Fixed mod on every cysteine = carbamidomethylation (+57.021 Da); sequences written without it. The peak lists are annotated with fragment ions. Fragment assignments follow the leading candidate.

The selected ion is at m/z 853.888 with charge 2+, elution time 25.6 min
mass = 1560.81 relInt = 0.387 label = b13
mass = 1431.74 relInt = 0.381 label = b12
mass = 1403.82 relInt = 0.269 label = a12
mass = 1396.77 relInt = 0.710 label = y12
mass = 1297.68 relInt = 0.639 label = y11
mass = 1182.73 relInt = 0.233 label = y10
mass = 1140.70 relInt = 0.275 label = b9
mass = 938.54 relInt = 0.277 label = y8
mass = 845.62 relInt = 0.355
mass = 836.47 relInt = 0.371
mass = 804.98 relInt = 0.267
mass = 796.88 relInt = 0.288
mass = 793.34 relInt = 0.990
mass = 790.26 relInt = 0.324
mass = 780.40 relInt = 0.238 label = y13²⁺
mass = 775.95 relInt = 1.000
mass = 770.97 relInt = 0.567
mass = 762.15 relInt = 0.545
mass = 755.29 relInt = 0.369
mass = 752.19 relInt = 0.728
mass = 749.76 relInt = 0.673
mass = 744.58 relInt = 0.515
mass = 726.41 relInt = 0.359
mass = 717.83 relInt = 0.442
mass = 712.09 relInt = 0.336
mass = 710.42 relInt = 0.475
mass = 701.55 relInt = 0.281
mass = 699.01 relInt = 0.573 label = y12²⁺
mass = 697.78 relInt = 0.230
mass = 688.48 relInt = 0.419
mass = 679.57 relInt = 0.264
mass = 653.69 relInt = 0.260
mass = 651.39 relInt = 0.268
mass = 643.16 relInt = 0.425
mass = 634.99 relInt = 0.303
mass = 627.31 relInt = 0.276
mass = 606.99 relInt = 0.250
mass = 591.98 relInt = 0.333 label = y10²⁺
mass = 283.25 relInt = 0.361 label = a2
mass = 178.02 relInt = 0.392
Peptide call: FYVDEDRQSYGAEK
Match probability: 0.99
PTMs: none
Chemical formula: C75H107N19O27
Monoisotopic mass: 1705.7584 Da
Cleavages seen: 8 of 13

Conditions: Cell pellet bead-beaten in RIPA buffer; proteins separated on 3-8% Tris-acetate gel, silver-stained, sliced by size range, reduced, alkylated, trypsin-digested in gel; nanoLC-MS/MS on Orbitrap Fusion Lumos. Digest: trypsin. The data come from Orbitrap Fusion Lumos. Low-resolution MS/MS; allow 0.5 m/z on fragment masses.